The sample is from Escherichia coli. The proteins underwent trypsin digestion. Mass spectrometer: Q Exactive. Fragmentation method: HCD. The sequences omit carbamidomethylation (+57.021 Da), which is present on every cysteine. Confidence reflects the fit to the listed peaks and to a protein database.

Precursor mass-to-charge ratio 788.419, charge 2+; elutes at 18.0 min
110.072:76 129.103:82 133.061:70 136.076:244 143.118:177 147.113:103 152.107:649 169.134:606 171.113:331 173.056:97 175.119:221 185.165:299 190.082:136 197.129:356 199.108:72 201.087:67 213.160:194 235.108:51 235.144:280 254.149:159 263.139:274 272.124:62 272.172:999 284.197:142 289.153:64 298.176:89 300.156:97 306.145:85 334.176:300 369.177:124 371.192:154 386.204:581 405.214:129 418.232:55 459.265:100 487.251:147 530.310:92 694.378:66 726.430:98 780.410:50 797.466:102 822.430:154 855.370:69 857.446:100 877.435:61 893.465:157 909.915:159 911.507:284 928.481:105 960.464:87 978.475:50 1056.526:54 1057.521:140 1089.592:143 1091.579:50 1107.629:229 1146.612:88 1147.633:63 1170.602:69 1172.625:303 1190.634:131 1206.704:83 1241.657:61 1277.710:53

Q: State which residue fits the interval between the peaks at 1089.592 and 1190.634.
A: gap=101.042; residue=threonine (T); residue mass=101.048

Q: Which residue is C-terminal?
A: N = asparagine.

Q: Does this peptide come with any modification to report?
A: Yes, the peptide bears crotonylation on K9.

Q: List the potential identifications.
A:
- VIALCHQAK(+68.03)TPVGN - 0.90

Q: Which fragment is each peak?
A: 133.061 [y(1)], 190.082 [y(2)], 289.153 [y(3)], 386.204 [y(4)], 487.251 [y(5)], 213.160 [b(2)], 284.197 [b(3)], 694.378 [b(6)], 822.430 [b(7)], 893.465 [b(8)], 1089.592 [b(9)], 1190.634 [b(10)], 173.056 [y(2)-NH3], 272.124 [y(3)-NH3], 369.177 [y(4)-NH3], 1172.625 [b(10)-H2O], 185.165 [a(2)], 254.149 [int PVG], 298.176 [int TPV], 110.072 [imm(H)]

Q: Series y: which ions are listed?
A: y1, y2, y3, y4 and y5.